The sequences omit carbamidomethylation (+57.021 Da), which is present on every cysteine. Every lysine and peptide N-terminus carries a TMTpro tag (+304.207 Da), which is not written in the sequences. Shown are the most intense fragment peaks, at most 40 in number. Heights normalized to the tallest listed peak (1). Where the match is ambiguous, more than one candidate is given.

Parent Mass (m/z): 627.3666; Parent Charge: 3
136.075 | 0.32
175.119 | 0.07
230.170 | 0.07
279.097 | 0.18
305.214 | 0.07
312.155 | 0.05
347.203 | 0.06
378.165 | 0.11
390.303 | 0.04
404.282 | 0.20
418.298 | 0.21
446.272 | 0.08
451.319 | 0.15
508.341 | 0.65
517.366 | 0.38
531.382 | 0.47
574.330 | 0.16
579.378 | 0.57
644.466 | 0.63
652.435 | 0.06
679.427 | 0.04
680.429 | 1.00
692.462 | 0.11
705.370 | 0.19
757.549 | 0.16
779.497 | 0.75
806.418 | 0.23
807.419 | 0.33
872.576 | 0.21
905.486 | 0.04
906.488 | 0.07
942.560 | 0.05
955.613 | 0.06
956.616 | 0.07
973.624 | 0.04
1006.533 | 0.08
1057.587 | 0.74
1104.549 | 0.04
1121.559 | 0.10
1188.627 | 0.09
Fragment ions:
Imm-Y 136.075
internal-YD 279.097
cleaved tag 305.214
internal-VYD 378.165
b1 404.282
y1 451.319
y2 508.341
b2 517.366
y3 579.378
a3 652.435
b3 680.429
y4 692.462
b4 779.497
b5 942.560
b6 1057.587
b7 1188.627
First choice: VLYVYDMLAGK (almost certain)
Monoisotopic mass: 1879.0774 Da; Mass error: +0.3 ppm; Intensity explained: 61%; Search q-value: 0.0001; Protein: U3 small nucleolar RNA-associated protein 18 homolog (Utp18, Q5SSI6); Species: Mus musculus; Neutral mass: 1879.078 Da; Order taken from the database: none
Further peaks fit a co-eluting peptide: LLLLDTVTMQVTAR, charge 3, m/z 626.71; its peaks: y1 175.119, y3 347.203, y4 446.272, b2 531.382, y5 574.330, b3 644.466, y6 705.370, b4 757.549, y7 806.418, b5 872.576, y8 905.486, b6 973.624, y9 1006.533, y10 1121.559

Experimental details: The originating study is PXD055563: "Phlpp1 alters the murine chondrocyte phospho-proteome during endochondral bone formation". Biological source: Mus musculus. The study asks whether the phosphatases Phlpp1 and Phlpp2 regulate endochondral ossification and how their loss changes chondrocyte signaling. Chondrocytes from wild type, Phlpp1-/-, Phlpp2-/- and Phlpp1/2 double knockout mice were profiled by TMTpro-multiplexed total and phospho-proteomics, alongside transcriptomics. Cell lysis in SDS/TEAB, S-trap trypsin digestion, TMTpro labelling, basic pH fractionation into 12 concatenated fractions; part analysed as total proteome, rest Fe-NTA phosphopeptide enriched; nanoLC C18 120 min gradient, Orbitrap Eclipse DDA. Experimental condition: material: chondrocytes; extract: total protein (unenriched); fraction: 12. Proteins were proteolysed with trypsin.